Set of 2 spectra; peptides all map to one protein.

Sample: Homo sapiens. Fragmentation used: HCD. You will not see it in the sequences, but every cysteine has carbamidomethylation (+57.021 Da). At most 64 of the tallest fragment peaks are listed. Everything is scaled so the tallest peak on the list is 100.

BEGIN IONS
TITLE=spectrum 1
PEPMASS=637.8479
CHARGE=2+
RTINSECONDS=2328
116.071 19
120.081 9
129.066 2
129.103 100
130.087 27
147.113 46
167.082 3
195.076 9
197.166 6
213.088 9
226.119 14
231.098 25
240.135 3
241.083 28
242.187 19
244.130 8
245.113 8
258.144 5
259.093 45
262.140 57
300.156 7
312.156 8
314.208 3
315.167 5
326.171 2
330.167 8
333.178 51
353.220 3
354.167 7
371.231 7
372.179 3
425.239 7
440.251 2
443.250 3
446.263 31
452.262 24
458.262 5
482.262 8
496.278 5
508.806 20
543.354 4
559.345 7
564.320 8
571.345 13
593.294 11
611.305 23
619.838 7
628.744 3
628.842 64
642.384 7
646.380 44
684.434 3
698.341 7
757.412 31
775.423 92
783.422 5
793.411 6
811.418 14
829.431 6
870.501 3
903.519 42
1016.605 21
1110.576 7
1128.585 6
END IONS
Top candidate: EELKESILADK
Reliability: 0.99
Peak annotations: 147.113 y1, 262.140 y2, 333.178 y3, 446.263 y4, 559.345 y5, 646.380 y6, 775.423 y7, 903.519 y8, 452.262 y8++, 1016.605 y9, 508.806 y9++, 259.093 b2, 372.179 b3, 829.431 b7, 1128.585 b10, 129.103 y1-H2O, 130.087 y1-NH3, 244.130 y2-H2O, 245.113 y2-NH3, 315.167 y3-H2O, 757.412 y7-H2O, 564.320 y10-H2O++, 241.083 b2-H2O, 354.167 b3-H2O, 482.262 b4-H2O, 611.305 b5-H2O, 698.341 b6-H2O, 811.418 b7-H2O, 1110.576 b10-H2O, 231.098 a2, 628.842 precursor-H2O++, 240.135 internal-KE-H2O, 242.187 internal-LK, 258.144 internal-KE, 300.156 internal-LAD, 312.156 internal-ESI-H2O, 314.208 internal-SIL, 330.167 internal-ESI, 353.220 internal-ELK-H2O, 371.231 internal-ELK, 443.250 internal-ESIL, 458.262 internal-LKES

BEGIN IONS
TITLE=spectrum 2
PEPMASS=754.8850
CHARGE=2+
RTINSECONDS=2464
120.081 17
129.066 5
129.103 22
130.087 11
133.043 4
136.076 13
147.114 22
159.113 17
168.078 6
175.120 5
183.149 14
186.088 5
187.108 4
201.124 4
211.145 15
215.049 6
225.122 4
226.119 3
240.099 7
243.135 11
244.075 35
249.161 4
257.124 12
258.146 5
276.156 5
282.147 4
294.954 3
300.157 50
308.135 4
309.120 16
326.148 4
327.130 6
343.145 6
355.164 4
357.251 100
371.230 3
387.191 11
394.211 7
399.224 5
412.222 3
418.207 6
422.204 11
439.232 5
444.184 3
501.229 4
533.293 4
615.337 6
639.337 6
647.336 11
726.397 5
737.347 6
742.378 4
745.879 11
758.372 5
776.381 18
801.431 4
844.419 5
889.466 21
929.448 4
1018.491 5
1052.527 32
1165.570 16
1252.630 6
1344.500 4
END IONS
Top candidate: QGASIYIENKEEK
Reliability: 0.99
Peak annotations: 147.114 y1, 276.156 y2, 533.293 y4, 647.336 y5, 776.381 y6, 889.466 y7, 1052.527 y8, 186.088 b2, 257.124 b3, 129.103 y1-H2O, 130.087 y1-NH3, 258.146 y2-H2O, 387.191 y3-H2O, 758.372 y6-H2O, 168.078 b2-H2O, 240.099 b3-NH3, 326.148 b4-H2O, 327.130 b4-NH3, 439.232 b5-H2O, 844.419 b8-H2O, 745.879 precursor-H2O++, 501.229 internal-ENKE, 136.076 imm(Y)

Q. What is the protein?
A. 26S proteasome non-ATPase regulatory subunit 10 (PSMD10, O75832).

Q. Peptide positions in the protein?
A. EELKESILADK (20-30), QGASIYIENKEEK (194-206).

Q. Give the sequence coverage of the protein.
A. Sequence coverage is 11% (24 of 226 residues).